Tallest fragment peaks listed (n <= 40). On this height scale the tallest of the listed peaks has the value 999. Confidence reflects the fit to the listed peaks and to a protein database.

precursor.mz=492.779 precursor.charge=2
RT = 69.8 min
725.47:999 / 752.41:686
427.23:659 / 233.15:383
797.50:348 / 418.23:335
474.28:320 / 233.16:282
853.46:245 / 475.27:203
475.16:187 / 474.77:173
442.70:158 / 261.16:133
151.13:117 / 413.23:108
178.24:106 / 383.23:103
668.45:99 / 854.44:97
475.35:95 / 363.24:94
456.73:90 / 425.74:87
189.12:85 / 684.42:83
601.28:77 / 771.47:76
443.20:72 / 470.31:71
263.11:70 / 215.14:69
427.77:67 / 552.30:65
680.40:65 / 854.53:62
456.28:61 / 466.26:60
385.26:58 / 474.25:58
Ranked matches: {"GHFPLSITL": "90%"}
Elemental formula: C47H73N11O12
Calculated monoisotopic mass: 983.5440 Da
Bond coverage: 3 of 8
Protein: Probable ATP-dependent RNA helicase DDX60 (DDX60, Q8IY21)
Protein positions: 1360-1368
Protein's organism: Homo sapiens
Measured neutral mass: 983.543 Da
Fragment annotation: y2-H2O 215.14 | y2 233.15 | b8-H2O++ 418.23 | b8++ 427.23 | b5 552.30 | b7 752.41 | b8 853.46
Another precursor seems to contribute: FLGPRIIGL [z=2] - y2 189.12 | b2 261.16 | y6 668.45 | b6 684.42 | y7 725.47 | b7 797.50 | b8 854.53

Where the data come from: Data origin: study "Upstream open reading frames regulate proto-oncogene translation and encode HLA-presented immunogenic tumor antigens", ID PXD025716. The analysed material came from Homo sapiens. Sample preparation did not include digestion with a protease. Method used for fragmentation: CID.